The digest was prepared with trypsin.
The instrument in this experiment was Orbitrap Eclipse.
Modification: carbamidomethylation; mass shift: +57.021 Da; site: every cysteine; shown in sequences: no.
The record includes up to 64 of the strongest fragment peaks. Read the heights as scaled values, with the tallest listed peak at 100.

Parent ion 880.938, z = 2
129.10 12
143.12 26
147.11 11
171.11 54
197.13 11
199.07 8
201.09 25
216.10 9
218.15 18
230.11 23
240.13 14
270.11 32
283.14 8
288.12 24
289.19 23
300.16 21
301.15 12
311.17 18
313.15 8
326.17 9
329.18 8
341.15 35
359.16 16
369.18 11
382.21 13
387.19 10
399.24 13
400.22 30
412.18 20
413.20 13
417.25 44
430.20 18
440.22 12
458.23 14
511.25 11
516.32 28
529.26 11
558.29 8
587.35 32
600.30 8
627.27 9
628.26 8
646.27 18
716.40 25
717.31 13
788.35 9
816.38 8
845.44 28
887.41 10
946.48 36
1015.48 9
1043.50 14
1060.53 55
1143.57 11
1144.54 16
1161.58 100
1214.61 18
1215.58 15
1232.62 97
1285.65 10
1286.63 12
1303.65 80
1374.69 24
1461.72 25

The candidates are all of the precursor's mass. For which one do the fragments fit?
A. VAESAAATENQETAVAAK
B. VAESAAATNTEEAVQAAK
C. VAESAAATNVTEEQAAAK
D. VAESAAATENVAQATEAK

(B)
b and y ions matched to peaks: 15 for A, 21 for B, 17 for C and 15 for D.

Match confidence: 0.99
Identified fragments:
y1-H2O: 129.10
a2: 143.12
y1: 147.11
b2: 171.11
int. AE: 201.09
int. TN: 216.10
y2: 218.15
int. SAA: 230.11
int. AES-H2O: 270.11
int. AES: 288.12
y3: 289.19
b3: 300.16
int. SAAA: 301.15
int. AESA: 359.16
b4-H2O: 369.18
b4: 387.19
y4-H2O: 399.24
y4-NH3: 400.22
y4: 417.25
b5-H2O: 440.22
b5: 458.23
b6-H2O: 511.25
y5: 516.32
b6: 529.26
y6: 587.35
b7: 600.30
y7: 716.40
y8: 845.44
y9: 946.48
y10-NH3: 1043.50
y10: 1060.53
y11-H2O: 1143.57
y11-NH3: 1144.54
y11: 1161.58
y12-H2O: 1214.61
y12-NH3: 1215.58
y12: 1232.62
y13-H2O: 1285.65
y13-NH3: 1286.63
y13: 1303.65
y14: 1374.69
y15: 1461.72